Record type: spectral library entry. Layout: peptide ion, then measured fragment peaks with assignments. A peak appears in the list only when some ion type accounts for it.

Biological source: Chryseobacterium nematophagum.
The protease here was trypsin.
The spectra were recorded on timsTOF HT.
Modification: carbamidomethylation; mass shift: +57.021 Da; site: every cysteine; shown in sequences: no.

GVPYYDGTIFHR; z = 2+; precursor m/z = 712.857
233.130 7 internal PY-CO
261.122 9 internal PY
424.186 4 internal PYY
459.245 2 y3
496.243 2 y8-NH3++
504.754 3 y8++
539.215 7 internal PYYD
572.330 4 y4
580.276 4 b5
625.797 5 b11++
634.795 9 y10++
673.381 6 y5
730.397 22 y6
827.419 2 y7-H2O
828.384 2 y7-NH3
845.427 25 y7
990.480 2 y8-H2O
1008.489 40 y8
1171.546 14 y9
1250.586 10 b11
1268.611 100 y10
1367.680 2 y11
Match probability: 99%

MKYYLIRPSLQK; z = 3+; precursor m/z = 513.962
572.343 41 y5
586.270 28 b4
632.353 50 y10-NH3++
640.873 100 y10++
841.521 27 y7
937.586 33 y8-NH3
954.607 54 y8
1117.677 59 y9
1408.842 92 y11
Match probability: 99%